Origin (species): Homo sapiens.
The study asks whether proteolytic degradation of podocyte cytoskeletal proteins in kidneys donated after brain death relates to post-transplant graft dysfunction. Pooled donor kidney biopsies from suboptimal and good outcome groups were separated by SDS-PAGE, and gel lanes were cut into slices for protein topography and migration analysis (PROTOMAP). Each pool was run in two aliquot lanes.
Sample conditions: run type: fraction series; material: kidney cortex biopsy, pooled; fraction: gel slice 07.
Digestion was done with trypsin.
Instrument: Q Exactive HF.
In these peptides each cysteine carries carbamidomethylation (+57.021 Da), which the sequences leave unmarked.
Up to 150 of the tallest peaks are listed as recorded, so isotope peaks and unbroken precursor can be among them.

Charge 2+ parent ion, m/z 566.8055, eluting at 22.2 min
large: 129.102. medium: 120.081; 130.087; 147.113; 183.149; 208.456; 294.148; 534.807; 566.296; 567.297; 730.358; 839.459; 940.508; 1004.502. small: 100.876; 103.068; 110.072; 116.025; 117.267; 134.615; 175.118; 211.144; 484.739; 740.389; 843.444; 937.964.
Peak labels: 129.102 y1-H2O, 130.087 y1-NH3, 147.113 y1, 294.148 y2, 484.739 b9-H2O++, 534.807 precursor-CH4SO++, 740.389 b7, 839.459 b8, 940.508 y9-CH4SO, 1004.502 y9
Potential peptides:
  KPLNTEGVM(+15.99)K, probability 90%
Molecular formula: C48H85N13O16S | Calculated monoisotopic mass: 1131.5958 Da | Error: +0.6 ppm | Intensity explained: 60% | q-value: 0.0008 | Taxon: Homo sapiens | Residues the ladder does not order: P2-G7